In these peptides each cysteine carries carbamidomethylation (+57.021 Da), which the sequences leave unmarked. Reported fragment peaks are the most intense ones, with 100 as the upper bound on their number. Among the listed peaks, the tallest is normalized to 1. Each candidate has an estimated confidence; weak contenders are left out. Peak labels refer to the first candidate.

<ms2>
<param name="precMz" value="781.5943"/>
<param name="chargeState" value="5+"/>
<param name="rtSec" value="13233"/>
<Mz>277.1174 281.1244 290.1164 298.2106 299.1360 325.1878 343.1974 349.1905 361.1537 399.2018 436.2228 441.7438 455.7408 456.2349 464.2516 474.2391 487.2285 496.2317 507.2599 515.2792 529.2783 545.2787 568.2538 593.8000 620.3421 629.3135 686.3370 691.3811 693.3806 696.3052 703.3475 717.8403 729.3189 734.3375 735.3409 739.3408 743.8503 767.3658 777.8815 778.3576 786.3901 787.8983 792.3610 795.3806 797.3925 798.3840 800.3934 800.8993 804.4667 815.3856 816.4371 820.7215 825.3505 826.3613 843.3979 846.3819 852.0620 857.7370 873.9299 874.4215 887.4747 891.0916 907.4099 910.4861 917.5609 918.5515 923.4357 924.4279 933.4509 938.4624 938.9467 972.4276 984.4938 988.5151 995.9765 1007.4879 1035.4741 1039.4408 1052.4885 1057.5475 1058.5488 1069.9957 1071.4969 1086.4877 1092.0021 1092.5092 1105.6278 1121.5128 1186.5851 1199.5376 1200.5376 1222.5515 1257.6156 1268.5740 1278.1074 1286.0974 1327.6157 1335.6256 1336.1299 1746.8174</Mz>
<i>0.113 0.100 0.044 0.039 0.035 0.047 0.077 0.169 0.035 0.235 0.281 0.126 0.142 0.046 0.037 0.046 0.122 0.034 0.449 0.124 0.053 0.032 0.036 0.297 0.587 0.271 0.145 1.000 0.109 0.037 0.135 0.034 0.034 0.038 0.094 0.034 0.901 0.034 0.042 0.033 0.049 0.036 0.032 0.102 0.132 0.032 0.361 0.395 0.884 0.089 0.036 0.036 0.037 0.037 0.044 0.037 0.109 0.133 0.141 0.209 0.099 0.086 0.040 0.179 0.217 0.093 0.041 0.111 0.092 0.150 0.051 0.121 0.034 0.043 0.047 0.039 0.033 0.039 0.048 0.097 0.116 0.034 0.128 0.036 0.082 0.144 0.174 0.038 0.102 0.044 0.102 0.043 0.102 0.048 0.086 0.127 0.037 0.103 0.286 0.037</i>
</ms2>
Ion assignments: y3 at 349.1905; y4 at 436.2228; y5 at 507.2599; y6 at 620.3421; y7 at 691.3811; y8 at 804.4667; y9 at 917.5609; y11 at 1105.6278; b7 at 797.3925; b7++ at 399.2018; b8 at 910.4861; b8++ at 455.7408; b9 at 1057.5475; b9++ at 529.2783; b10 at 1186.5851; b10++ at 593.8000; b11 at 1257.6156; b11++ at 629.3135; b12++ at 686.3370; b13++ at 743.8503; b13+++ at 496.2317; b14++ at 800.3934; b15++ at 873.9299; b16++ at 938.4624; b22++ at 1286.0974; b22+++ at 857.7370; b23++ at 1335.6256; b24+++ at 933.4509; b13-NH3++ at 735.3409; internal-FE at 277.1174; internal-ASM at 290.1164; internal-LLA at 298.2106; internal-ALAS at 343.1974; internal-ASMA at 361.1537; internal-PHDIFE at 739.3408; b14++ isotope at 800.8993; b9 isotope at 1058.5488; b23++ isotope at 1336.1299
Likeliest peptide: YGVKPHDIFEANDLFENTNHTQVQSTLLALASMAK via the M+1 peak
Match probability: 85%
Competing matches: none
Calculated monoisotopic mass: 3901.9309 Da
Explained intensity: 69%
Precursor neutral mass: 3902.935 Da (M+1 peak)
Order taken from the database: Y1-D7, N17-Q22, S25-T26, M33-K35

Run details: Sample: Homo sapiens. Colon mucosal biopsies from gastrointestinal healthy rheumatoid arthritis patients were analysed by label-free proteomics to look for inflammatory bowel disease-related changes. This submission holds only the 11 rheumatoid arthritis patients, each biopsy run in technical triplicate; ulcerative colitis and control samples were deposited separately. Peptides were produced with trypsin as the protease. The fragments were produced by HCD.